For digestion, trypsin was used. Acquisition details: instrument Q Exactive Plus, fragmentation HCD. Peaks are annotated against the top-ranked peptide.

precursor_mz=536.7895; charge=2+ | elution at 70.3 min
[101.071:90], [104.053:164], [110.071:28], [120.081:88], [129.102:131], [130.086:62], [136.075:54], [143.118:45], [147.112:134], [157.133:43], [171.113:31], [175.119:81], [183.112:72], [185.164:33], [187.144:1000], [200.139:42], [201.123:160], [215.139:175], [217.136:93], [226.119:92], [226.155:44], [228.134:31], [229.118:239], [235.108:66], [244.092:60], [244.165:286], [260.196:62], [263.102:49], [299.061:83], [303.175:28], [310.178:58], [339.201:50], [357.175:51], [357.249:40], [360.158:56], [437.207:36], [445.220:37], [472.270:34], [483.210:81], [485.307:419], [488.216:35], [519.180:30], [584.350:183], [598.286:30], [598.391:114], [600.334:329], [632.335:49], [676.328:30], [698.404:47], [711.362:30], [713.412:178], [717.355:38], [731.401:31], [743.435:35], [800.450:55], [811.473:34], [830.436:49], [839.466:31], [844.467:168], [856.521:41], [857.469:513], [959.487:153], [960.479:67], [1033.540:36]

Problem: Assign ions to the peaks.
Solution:
mz,ion
147.112,y1 +K
244.165,y2 +P
357.249,y3 +L
485.307,y5 +GA
600.334,y6 +N(deam)
713.412,y7 +I
959.487,y9 +DM
229.118,b2 +ID
360.158,b3 +M
129.102,y1-H2O
130.086,y1-NH3
226.155,y2-H2O
201.123,a2
244.092,internal-N(deam)GA
339.201,internal-GALP
357.175,internal-IN(deam)GA
104.053,immonium M

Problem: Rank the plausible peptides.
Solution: IDMIN(deam)GALPK
Chance of being right: 0.99

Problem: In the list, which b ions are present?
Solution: b2 and b3.

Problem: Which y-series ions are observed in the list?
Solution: y1, y2, y3, y5, y6, y7 and y9.

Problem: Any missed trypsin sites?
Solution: None present.

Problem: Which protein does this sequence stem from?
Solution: Thioredoxin (VC_A0752, Q9KLJ2), residues 122 to 131.